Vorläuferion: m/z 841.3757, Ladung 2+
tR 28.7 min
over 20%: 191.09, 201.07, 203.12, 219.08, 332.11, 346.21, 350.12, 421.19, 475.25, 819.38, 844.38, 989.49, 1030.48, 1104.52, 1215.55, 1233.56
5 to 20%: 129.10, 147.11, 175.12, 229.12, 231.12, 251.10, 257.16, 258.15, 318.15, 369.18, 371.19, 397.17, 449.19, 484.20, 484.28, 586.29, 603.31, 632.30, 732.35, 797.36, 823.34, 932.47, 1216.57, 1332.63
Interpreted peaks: b3-H2O = 332.11; b2 = 219.08; y10 = 1104.52; y11 = 1233.56; b3 = 350.12; y7 = 819.38; y9 = 989.49; int. MV-CO = 203.12; b2-H2O = 201.07; y11-H2O = 1215.55; a2 = 191.09; y3 = 346.21; a4 = 421.19; y4 = 475.25; y5 = 603.31; y12 = 1332.63; y1-H2O = 129.10; y1 = 147.11; int. MV = 231.12; int. VE = 229.12; y8 = 932.47; y6 = 732.35; y2-NH3 = 258.15; int. SMV = 318.15; y5-NH3 = 586.29; b4 = 449.19; y2-H2O = 257.16
Suggested sequence: MSMVEN[Deamidated]GLSEQEAQK
Confidence in the match: confident, 99%
Modified residues: deamidation on N6; Formula: C67H112N18O28S2; Calculated monoisotopic mass: 1680.7335 Da; Explained intensity: 79%; Backbone bonds with an ion: 12 of 14; Source protein: NAD-dependent malic enzyme, mitochondrial (ME2, P23368); Species: Homo sapiens; Measured neutral mass: 1680.737 Da; Order not shown by the fragments: M1-S2, A13-Q14

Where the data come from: Organism of origin: Homo sapiens. Recorded for this sample: clinical group: histologically normal; time: adult; material: monocytes; extract: basic reversed-phase peptide fractionation; method: basic reversed-phase fractionation, LTQ Orbitrap Elite; fraction: 14. Fragmentation method: HCD.